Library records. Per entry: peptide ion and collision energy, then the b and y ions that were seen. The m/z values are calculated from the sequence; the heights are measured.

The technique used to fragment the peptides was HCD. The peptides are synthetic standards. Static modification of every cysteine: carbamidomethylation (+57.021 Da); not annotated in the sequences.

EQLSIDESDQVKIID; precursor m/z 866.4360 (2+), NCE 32
134.0448	5	y1
247.1288	17	y2
258.1085	100	b2
371.1925	21	b3
458.2245	9	b4
488.3079	45	y4
587.3763	8	y5
1046.5364	7	y9
1161.5634	17	y10
1361.6794	22	y12

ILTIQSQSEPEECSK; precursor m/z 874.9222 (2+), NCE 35
147.1128	5	y1
227.1754	39	b2
234.1448	7	y2
328.2231	32	b3
394.1755	22	y3
441.3072	3	b4
523.2181	16	y4
652.2607	4	y5
749.3134	100	y6
878.3560	8	y7
965.3881	25	y8
1093.4467	6	y9
1180.4786	25	y10
1308.5372	12	y11
1421.6213	5	y12
1522.6689	5	y13

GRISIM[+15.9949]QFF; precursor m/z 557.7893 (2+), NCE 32
166.0863	45	y1
214.1299	5	b2
264.1686	1	b5²⁺
313.1547	27	y2
327.2139	3	b3
337.6863	48	b6²⁺
401.7156	12	b7²⁺
414.2459	10	b4
441.2133	2	y3
475.2498	11	b8²⁺
527.3300	62	b5
588.2487	1	y4
674.3654	74	b6
802.4240	100	b7
949.4924	18	b8

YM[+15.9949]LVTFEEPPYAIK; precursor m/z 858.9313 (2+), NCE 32
147.1128	5	y1
260.1969	4	y2
311.1060	100	b2
331.2340	6	y3
424.1901	55	b3
494.2973	2	y4
523.2585	6	b4
591.3501	9	y5
624.3062	2	b5
688.4028	98	y6
771.3746	1	b6
817.4454	10	y7
900.4172	1	b7
946.4880	9	y8
1029.4597	1	b8
1093.5564	13	y9
1194.6041	34	y10
1293.6725	10	y11
1406.7566	10	y12
1457.6658	1	b12

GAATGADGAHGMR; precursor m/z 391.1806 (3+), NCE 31
129.0659	100	b2
175.1190	34	y1
200.1030	22	b3
250.6236	56	y4²⁺
286.1421	10	y5²⁺
301.1506	6	b4
306.1594	8	y2
314.6528	62	y6²⁺
363.1809	82	y3
372.1663	57	y7²⁺
407.6849	32	y8²⁺
436.1956	72	y9²⁺
486.7194	22	y10²⁺
500.2398	92	y4
571.2769	24	y5
628.2984	90	y6
743.3253	82	y7
814.3624	23	y8
871.3839	42	y9